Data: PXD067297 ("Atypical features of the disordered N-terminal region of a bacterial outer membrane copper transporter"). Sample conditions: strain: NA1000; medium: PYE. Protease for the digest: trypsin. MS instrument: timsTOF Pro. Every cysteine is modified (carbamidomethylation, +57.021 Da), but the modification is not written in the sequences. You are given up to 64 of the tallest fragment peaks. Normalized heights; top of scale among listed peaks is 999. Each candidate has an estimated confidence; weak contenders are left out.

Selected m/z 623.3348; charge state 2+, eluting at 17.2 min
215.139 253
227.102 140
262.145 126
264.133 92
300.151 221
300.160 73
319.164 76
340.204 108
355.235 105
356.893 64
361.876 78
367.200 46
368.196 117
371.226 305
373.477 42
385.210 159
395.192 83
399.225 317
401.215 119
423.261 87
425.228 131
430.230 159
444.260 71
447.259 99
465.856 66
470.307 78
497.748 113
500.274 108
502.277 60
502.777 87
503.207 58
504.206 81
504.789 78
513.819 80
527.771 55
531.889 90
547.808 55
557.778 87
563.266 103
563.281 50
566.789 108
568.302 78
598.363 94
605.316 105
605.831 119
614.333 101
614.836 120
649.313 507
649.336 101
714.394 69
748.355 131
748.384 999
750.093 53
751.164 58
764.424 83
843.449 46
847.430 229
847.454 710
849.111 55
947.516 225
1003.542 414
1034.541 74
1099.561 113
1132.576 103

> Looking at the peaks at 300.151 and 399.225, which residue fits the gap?
The spacing comes out at 99.074. That corresponds to valine (V), residue mass 99.068.

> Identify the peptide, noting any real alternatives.
LEGVVVSDKGDK - 99%

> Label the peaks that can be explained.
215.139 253 a2
227.102 140 none
262.145 126 none
264.133 92 none
300.151 221 b3
300.160 73 none
319.164 76 y3
340.204 108 none
355.235 105 internal GVVV
356.893 64 none
361.876 78 none
367.200 46 none
368.196 117 none
371.226 305 a4
373.477 42 none
385.210 159 internal EGVV
395.192 83 none
399.225 317 b4
401.215 119 none
423.261 87 none
425.228 131 none
430.230 159 y4-NH3
444.260 71 none
447.259 99 y4
465.856 66 none
470.307 78 none
497.748 113 none
500.274 108 none
502.277 60 y10 2+
502.777 87 none
503.207 58 none
504.206 81 none
504.789 78 none
513.819 80 none
527.771 55 none
531.889 90 none
547.808 55 none
557.778 87 none
563.266 103 none
563.281 50 none
566.789 108 y11 2+
568.302 78 none
598.363 94 none
605.316 105 none
605.831 119 none
614.333 101 prec-H2O 2+
614.836 120 prec-NH3 2+
649.313 507 y6
649.336 101 none
714.394 69 none
748.355 131 none
748.384 999 y7
750.093 53 none
751.164 58 none
764.424 83 none
843.449 46 none
847.430 229 none
847.454 710 y8
849.111 55 none
947.516 225 none
1003.542 414 y10
1034.541 74 none
1099.561 113 b11
1132.576 103 y11

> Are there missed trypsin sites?
Missed after K9; count 1.

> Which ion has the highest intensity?
The signal at m/z 748.384 corresponds to y7, namely the last 7 residues (VSDKGDK), charge 1+.

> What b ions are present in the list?
b3, b4 and b11.

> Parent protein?
Small ribosomal subunit protein uS17 (rpsQ, B8H4E3), residues 6 to 17.